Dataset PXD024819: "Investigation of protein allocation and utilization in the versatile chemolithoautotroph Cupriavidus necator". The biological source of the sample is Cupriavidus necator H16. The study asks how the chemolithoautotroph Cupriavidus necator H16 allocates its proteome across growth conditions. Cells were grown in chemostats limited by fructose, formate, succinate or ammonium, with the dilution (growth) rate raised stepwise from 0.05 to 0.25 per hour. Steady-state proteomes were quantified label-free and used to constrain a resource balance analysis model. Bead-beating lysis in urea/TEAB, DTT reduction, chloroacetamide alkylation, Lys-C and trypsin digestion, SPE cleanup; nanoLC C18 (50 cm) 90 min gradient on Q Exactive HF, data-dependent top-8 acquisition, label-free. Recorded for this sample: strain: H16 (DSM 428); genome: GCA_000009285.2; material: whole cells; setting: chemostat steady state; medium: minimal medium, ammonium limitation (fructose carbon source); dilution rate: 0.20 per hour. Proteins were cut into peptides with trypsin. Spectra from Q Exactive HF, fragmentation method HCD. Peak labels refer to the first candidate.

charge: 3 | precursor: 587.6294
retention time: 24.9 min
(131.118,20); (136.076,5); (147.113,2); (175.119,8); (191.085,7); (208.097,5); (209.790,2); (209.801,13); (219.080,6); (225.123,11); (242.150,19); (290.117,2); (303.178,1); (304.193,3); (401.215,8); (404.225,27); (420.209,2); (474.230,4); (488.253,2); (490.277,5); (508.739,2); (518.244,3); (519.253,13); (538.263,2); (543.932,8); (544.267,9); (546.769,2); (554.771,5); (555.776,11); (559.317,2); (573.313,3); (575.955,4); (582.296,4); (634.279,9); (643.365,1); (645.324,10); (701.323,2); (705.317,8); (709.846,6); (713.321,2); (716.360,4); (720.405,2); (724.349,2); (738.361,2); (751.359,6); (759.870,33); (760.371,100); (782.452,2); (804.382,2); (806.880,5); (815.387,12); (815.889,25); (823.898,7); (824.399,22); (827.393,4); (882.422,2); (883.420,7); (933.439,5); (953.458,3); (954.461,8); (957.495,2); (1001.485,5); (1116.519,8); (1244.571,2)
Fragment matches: 175.119 = y1 | 225.123 = b2-NH3 | 242.150 = b2 | 303.178 = y3 | 404.225 = y4 | 474.230 = internal-TESR | 519.253 = y5 | 634.279 = y6 | 645.324 = y12^2+ | 705.317 = y7 | 709.846 = y13^2+ | 751.359 = y14-H2O^2+ | 760.371 = y14^2+ | 804.382 = y8 | 815.387 = y15-H2O^2+ | 815.889 = y15-NH3^2+ | 824.399 = y15^2+ | 957.495 = b8
Best match: IQTESRLEVADN(+0.98)TGAR - firm
PTMs: deamidation on N12; Chemical formula: C71H121N23O29; Calculated mass: 1759.8701 Da; Mass error: -2.1 ppm; Intensity explained: 54%; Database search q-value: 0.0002; From protein: Large ribosomal subunit protein uL14 (rplN, Q0K629); Residues: 2-17; Residues whose order the peaks leave open: S5-E8, G14-A15